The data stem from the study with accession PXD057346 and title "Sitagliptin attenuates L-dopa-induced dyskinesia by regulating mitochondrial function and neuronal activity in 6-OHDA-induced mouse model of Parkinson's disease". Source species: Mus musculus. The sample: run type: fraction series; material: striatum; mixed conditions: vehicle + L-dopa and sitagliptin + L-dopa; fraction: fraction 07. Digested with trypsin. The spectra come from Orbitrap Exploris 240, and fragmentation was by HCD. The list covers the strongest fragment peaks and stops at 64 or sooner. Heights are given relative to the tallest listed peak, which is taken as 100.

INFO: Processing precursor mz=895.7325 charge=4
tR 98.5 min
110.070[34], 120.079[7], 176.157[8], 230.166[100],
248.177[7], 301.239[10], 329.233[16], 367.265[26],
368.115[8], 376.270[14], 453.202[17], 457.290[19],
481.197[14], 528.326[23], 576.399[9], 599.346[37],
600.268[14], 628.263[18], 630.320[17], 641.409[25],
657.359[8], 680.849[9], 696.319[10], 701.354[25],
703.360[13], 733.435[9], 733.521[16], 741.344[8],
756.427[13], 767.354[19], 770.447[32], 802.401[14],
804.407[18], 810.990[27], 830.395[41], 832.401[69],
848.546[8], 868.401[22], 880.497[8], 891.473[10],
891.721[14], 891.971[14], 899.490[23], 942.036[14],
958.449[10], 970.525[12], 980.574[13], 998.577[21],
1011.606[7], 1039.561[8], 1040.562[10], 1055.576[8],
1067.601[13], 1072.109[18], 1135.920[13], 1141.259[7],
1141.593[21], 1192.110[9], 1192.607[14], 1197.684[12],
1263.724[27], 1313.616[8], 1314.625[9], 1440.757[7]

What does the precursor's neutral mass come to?
Multiplying (m/z − 1.00728) by 4 gives a neutral mass of 3578.901 Da.

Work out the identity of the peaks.
- intact tag, 230.17
- y(5)++, 599.35
- b(5)+, 770.45
- y(2)++, 367.27
- b(4)+, 641.41
- b(3)+, 528.33
- b(6)+, 899.49
- b(2)+, 457.29
- y(2)+, 733.52
- b(1)+, 329.23
- precursor-NH3++++ M+2, 891.97
- precursor-NH3++++ M+1, 891.72
- y(1)+, 376.27
- b(17)++ M+1, 1192.61
- y(12)+++, 756.43
- b(7)+, 970.53
- y(5)+, 1197.68
- precursor-NH3++++, 891.47
- a(1)+, 301.24
- b(17)++, 1192.11
- y(3)+, 848.55
- y(7)+, 1440.76
- y(4)+, 1011.61

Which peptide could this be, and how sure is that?
(+229.16)-VQALEEANNDLENK(+229.16)IQDWYDK(+229.16)K(+229.16)
Estimated probability: 99%
Lower-ranked matches: nothing close

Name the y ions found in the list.
y1, y2, y3, y4, y5, y7 and y12.

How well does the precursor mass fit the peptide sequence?
The expected m/z is 895.7421, making the error -10.7 ppm.

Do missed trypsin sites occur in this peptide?
Cleavage did not occur after K14 and K21; the total is 2.

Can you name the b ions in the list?
b1, b2, b3, b4, b5, b6, b7 and b17.